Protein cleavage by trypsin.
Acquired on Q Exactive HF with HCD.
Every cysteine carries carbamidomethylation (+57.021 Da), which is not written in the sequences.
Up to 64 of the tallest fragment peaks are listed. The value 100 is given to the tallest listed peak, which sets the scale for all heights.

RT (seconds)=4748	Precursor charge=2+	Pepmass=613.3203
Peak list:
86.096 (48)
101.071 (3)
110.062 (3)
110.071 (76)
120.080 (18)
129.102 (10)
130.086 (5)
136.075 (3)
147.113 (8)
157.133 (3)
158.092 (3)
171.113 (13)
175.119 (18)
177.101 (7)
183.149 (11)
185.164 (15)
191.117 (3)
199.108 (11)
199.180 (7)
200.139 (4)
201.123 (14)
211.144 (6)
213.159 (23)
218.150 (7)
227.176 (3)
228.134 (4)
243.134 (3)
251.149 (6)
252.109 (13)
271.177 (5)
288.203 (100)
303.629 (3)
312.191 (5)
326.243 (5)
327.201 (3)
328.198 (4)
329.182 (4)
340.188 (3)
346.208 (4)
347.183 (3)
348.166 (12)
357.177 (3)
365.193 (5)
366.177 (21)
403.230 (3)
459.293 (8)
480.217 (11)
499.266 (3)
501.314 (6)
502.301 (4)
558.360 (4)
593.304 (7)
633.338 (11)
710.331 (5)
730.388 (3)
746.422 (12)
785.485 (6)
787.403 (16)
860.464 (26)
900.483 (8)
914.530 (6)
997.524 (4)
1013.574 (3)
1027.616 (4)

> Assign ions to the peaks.
86.096 = imm(L/I), 110.071 = imm(H), 158.092 = y1-NH3, 175.119 = y1, 200.139 = int. NL-CO, 201.123 = a2, 228.134 = int. NL, 251.149 = int. LH, 252.109 = int. HN, 271.177 = y2-NH3, 288.203 = y2, 348.166 = b3-H2O, 365.193 = int. LHN, 366.177 = b3, 403.230 = y3, 480.217 = b4, 499.266 = y8 2+, 502.301 = y4, 593.304 = b5, 633.338 = y5, 746.422 = y6, 860.464 = y7, 997.524 = y8

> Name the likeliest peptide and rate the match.
DLHNLMVDLR - 0.99
Further peaks fit a co-eluting peptide: TPLENLVLQAK [z=2] - 147.113 = y1, 199.108 = b2, 218.150 = y2, 312.191 = b3, 346.208 = y3, 459.293 = y4, 558.360 = y5, 785.485 = y7, 914.530 = y8, 1027.616 = y9